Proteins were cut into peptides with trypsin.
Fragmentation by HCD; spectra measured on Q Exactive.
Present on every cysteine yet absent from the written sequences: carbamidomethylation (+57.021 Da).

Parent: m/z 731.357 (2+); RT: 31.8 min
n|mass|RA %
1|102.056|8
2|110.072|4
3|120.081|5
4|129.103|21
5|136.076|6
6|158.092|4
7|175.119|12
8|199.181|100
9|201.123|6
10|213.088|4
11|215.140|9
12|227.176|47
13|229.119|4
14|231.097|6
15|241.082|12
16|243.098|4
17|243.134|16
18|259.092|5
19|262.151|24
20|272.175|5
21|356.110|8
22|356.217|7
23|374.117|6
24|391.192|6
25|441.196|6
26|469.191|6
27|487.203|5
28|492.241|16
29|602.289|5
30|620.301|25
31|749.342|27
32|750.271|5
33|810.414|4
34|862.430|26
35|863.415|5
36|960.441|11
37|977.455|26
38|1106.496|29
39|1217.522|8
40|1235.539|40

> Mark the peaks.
[(102.056, "E immonium"), (158.092, "y1-NH3"), (175.119, "y1"), (199.181, "a2"), (201.123, "int. DL-CO"), (213.088, "int. TE-H2O"), (215.140, "int. LE-CO"), (227.176, "b2"), (229.119, "int. DL"), (231.097, "int. TE"), (241.082, "int. EE-H2O"), (243.134, "int. LE"), (259.092, "int. EE"), (262.151, "y2"), (356.110, "int. EED-H2O"), (356.217, "b3"), (374.117, "int. EED"), (391.192, "y3"), (487.203, "int. LEED"), (492.241, "y4"), (602.289, "y5-H2O"), (620.301, "y5"), (749.342, "y6"), (862.430, "y7"), (977.455, "y8"), (1106.496, "y9"), (1217.522, "y10-H2O"), (1235.539, "y10")]

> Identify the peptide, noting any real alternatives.
LLEEDLEQTESR, probability 99%

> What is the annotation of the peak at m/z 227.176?
mz=227.176; ion=b2; description=the first 2 residues (LL), charge 1+

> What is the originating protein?
Tropomyosin (A0A1I8H8N3), residues 143 to 154; number of other genes with the same peptide: 4.